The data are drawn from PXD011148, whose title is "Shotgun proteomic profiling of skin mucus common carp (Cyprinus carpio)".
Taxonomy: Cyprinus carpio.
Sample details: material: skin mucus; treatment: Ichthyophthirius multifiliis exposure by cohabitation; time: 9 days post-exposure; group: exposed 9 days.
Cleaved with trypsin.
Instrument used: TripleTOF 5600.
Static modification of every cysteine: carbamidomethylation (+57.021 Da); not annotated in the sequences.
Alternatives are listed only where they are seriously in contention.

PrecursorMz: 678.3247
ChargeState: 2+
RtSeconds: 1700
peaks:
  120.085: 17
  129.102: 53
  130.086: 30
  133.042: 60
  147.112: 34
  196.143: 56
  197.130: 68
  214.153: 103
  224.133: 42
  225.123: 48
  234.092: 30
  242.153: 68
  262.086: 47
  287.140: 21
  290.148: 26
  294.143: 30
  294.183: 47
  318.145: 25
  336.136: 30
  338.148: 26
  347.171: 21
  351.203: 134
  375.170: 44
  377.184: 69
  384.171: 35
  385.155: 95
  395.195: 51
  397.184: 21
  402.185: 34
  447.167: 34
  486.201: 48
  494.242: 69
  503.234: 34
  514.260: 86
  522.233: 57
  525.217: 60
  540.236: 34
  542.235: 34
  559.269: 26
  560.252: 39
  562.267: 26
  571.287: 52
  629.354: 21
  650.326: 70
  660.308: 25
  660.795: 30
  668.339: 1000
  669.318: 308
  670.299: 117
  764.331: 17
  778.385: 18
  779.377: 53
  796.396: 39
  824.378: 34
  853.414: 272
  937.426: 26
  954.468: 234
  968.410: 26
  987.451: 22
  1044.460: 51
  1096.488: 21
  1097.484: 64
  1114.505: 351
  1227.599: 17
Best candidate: QLCTGQPGYGFK (confidence 0.99)
Mods: only the fixed ones
Elemental formula: C60H90N16O18S
Precursor error: +0.6 ppm
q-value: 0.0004
Neutral mass: 1354.635 Da
Residues the ladder does not order: none
Fragment matches:
y1+	147.112
y2+	294.183
y3+	351.203
y4+	514.260
y5+	571.287
y6+	668.339
y7+	796.396
y8+	853.414
y9+	954.468
y10+	1114.505
y11+	1227.599
b2+	242.153
b3+	402.185
b4+	503.234
b5+	560.252
y1-H2O+	129.102
y1-NH3+	130.086
y7-NH3+	779.377
y9-NH3+	937.426
y10-H2O+	1096.488
y10-NH3+	1097.484
b2-NH3+	225.123
b3-H2O+	384.171
b3-NH3+	385.155
b4-NH3+	486.201
b5-H2O+	542.235
b6-H2O+	670.299
b8-H2O+	824.378
b9-H2O+	987.451
b10-H2O+	1044.460
a2+	214.153
p-H2O++	669.318
internal CT-CO	234.092
internal CT	262.086
internal PGY	318.145
internal LCT	375.170
internal CTGQ	447.167
internal PGYGF	522.233
immonium C(cam)	133.042